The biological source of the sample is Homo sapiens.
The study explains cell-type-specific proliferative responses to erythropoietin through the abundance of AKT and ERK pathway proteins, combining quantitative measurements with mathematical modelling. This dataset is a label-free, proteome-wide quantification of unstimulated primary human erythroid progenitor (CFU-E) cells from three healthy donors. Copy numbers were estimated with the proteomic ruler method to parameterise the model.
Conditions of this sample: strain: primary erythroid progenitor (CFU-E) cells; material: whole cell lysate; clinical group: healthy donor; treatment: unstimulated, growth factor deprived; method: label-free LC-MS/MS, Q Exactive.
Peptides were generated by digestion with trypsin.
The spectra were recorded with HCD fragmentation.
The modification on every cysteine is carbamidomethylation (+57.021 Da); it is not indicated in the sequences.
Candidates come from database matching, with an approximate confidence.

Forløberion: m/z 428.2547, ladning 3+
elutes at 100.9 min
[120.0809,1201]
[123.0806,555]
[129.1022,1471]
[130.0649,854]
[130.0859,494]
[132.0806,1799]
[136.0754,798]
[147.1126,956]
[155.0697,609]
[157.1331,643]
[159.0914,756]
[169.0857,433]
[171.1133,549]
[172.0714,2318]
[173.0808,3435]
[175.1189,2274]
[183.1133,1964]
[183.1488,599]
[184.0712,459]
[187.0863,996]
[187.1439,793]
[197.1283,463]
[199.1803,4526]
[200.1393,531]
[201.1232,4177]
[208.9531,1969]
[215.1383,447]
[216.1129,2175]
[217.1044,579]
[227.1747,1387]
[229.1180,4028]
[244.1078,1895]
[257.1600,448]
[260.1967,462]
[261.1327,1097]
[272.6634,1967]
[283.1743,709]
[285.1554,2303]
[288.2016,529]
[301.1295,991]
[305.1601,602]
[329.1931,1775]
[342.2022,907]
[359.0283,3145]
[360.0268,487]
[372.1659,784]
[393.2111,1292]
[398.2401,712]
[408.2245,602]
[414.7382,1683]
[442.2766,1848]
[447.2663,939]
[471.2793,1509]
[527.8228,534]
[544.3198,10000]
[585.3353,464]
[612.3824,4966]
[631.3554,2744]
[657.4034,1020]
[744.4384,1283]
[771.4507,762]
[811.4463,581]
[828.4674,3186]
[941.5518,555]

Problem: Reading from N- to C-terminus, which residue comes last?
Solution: That is arginine (R).

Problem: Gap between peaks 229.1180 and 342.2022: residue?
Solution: It works out to 113.0842, which fits leucine or isoleucine (L/I) (residue mass 113.0841).

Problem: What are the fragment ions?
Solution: 175.1189 y1 | 447.2663 y4 | 544.3198 y5 | 272.6634 y5^2+ | 657.4034 y6 | 771.4507 y7 | 828.4674 y8 | 414.7382 y8^2+ | 941.5518 y9 | 471.2793 y9^2+ | 527.8228 y10^2+ | 585.3353 y11^2+ | 229.1180 b2 | 342.2022 b3 | 811.4463 y8-17 | 201.1232 a2 | 285.1554 int. LGN | 398.2401 int. LLGN

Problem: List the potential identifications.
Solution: LDLLGNLPGSKR (0.99)

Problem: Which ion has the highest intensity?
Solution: You are looking at y5 at m/z 544.3198, which corresponds to the last 5 residues (PGSKR), charge 1+.

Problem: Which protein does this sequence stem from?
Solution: Proliferation marker protein Ki-67 (MKI67, P46013), residues 1928 to 1939.